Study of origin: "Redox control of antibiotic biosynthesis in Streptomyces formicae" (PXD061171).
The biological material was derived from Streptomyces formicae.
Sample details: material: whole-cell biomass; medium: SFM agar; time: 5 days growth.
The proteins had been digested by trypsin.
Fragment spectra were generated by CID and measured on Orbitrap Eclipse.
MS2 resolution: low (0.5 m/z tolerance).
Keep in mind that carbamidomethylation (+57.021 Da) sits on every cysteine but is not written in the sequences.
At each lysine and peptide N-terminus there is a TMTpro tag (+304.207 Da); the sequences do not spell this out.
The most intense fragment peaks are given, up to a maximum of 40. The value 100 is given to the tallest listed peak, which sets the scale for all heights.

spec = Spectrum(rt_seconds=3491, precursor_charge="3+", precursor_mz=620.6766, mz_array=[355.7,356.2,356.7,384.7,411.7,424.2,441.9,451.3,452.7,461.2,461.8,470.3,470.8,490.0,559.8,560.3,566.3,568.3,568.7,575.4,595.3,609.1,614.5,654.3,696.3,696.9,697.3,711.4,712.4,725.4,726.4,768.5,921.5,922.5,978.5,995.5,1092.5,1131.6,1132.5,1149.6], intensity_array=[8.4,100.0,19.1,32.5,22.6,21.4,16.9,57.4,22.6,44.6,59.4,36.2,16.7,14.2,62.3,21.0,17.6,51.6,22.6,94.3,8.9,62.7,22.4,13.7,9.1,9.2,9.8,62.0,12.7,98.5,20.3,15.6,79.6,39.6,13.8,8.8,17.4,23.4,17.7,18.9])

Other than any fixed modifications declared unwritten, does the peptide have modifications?
No, there is none to report.

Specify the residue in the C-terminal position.
Lysine [K].

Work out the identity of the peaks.
451.3 y1 +K; 614.5 y2 +Y; 711.4 y3 +P; 356.2 y3^2; 768.5 y4 +G; 384.7 y4^2; 441.9 y5^2 +N; 470.3 y6^2 +G; 568.3 y8^2 +PV; 654.3 b3 +YGE; 725.4 b4 +A; 411.7 b5^2 +P; 921.5 b6 +V; 461.2 b6^2; 978.5 b7 +G; 490.0 b7^2; 1092.5 b8 +N; 1149.6 b9 +G; 575.4 b9^2; 1131.6 b9-18; 566.3 b9-18^2; 696.3 b11-18^2; 697.3 a4 or y11^2; 712.4 y3 M+1; 726.4 b4 M+1; 922.5 b6 M+1; 1132.5 b9-18 M+1

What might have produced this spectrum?
* YGEAPVGNGPYK	99%

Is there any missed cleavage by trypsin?
No, none.

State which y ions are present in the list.
y1, y2, y3, y4, y5, y6 and y8.

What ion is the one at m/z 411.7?
The ion observed at m/z 411.7 is b5^2. It represents the first 5 residues (YGEAP), charge 2+.

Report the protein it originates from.
Dipeptide-binding ABC transporter, periplasmic substrate-binding component (KY5_5211, A0A291QEU3), residues 207 to 218.